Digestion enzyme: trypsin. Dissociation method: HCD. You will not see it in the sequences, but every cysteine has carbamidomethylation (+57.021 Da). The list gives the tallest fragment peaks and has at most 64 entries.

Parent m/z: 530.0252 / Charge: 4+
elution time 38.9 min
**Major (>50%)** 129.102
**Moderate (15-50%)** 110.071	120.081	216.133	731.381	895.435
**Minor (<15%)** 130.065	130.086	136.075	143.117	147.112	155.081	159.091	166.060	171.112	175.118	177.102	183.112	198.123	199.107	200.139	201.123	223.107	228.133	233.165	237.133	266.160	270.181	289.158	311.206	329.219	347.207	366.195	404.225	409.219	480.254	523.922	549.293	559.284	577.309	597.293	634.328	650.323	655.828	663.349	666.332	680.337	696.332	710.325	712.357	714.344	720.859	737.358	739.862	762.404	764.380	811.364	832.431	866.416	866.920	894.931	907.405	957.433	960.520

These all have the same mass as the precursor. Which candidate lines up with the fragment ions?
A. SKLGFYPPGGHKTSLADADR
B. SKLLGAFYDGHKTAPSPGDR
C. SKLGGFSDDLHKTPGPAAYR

C, sequence SKLGGFSDDLHKTPGPAAYR. Counting the matched b and y ions gives 5 for A, 4 for B and 20 for C.

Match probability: 99%
Fragment assignments: y1 at 175.12 | y3 at 409.22 | y4 at 480.25 | y5 at 577.31 | y5 2+ at 289.16 | y6 at 634.33 | y7 at 731.38 | y7 2+ at 366.20 | y8 at 832.43 | y9 at 960.52 | y10 2+ at 549.29 | y11 3+ at 404.23 | y12 2+ at 663.35 | y13 2+ at 720.86 | y14 2+ at 764.38 | y16 2+ at 866.42 | y17 2+ at 894.93 | b2 at 216.13 | b3 at 329.22 | b9 at 907.41 | y7-NH3 at 714.34 | y13-NH3 2+ at 712.36 | b2-H2O at 198.12 | b2-NH3 at 199.11 | b3-H2O at 311.21 | internal-LG-CO at 143.12 | internal-PG at 155.08 | internal-LG at 171.11 | internal-LGG at 228.13 | internal-HK at 266.16 | Imm-H at 110.07 | Imm-F at 120.08 | Imm-Y at 136.08 | y16 2+ isotope at 866.92 | y17 2+ isotope at 895.44